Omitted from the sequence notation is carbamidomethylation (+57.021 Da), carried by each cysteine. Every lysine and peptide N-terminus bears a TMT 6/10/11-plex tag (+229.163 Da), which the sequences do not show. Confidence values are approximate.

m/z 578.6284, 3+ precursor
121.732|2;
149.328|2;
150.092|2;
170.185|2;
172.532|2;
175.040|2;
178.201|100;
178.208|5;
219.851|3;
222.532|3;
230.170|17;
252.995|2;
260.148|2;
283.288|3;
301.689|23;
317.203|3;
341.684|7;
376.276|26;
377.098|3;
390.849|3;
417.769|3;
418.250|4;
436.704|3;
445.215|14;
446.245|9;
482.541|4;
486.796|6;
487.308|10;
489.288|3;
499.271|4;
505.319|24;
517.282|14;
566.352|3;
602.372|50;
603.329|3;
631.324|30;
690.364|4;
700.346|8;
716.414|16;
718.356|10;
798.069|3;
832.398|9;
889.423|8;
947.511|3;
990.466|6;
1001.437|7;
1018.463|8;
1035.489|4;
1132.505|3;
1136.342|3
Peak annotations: intact tag = 230.170 | y3²⁺ = 301.689 | b1 = 317.203 | y1 = 376.276 | a2 = 418.250 | b2 = 446.245 | y2-H2O = 487.308 | a3 = 489.288 | b3-H2O = 499.271 | y2 = 505.319 | b3 = 517.282 | y3 = 602.372 | a4 = 603.329 | b4 = 631.324 | a5 = 690.364 | b5-H2O = 700.346 | y4 = 716.414 | b5 = 718.356 | b6 = 832.398 | b7 = 889.423 | a8 = 990.466 | b8-NH3 = 1001.437 | b8 = 1018.463 | b9 = 1132.505
Likeliest peptide: SEANSNGENPEK 0.99
Modifications: only the fixed ones | Theoretical neutral mass: 1732.8634 Da | Intensity explained: 61% | Bonds covered: 11 of 11 | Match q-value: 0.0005 | Protein: G protein-regulated inducer of neurite outgrowth 3 (Gprin3, Q8BWS5) | Residues the ladder does not order: none

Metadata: This sample is of Mus musculus origin. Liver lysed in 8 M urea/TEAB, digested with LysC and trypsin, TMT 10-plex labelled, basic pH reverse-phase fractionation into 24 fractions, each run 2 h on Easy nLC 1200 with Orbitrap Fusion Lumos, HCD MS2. Experimental condition: run type: fraction series; material: liver; genotype: Hlcs floxed; time: 24 h fasted; tmt mix: eGFP-injected control and iCre-injected Hlcs liver knockout; fraction: 4. Digestion was done with trypsin. Which instrument and fragmentation? Orbitrap Fusion Lumos and HCD.